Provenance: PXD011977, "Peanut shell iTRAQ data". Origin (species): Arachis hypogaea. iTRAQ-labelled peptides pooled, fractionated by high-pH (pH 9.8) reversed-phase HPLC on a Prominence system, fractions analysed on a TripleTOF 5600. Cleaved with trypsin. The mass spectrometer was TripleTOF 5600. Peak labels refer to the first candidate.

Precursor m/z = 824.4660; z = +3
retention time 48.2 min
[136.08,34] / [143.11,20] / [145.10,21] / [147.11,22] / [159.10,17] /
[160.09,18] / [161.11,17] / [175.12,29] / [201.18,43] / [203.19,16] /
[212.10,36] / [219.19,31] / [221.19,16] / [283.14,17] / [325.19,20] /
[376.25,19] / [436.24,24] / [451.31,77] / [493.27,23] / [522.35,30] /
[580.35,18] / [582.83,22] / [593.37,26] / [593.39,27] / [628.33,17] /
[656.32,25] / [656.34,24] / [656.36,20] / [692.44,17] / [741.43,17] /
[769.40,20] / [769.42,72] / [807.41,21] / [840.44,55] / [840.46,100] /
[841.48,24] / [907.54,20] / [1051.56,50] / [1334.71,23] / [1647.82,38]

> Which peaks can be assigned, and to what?
m/z 451.31: y1 +K(itraq8)
m/z 522.35: y2 +A
m/z 593.39: y3 +A
m/z 907.54: y7
m/z 493.27: b2 +(itraq8)-MG
m/z 656.34: b3 +Y
m/z 769.42: b4 +I
m/z 840.46: b5 +A
m/z 1051.56: b7 +PN
m/z 1334.71: b10-18
m/z 741.43: a4
m/z 283.14: internal APN
m/z 136.08: Imm-Y

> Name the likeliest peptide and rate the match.
(itraq8)-MGYIAPNLSTIVGSAVAAK(itraq8)
ID confidence: near certain
Also possible: n/a

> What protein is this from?
Nop domain-containing protein (Ahy_B08g089716, A0A444XYP2), residues 214 to 232 (shared; other genes: 3).

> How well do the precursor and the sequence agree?
The calculated m/z equals 824.4766; accordingly, the error equals -12.8 ppm.

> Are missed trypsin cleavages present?
No missed cleavages.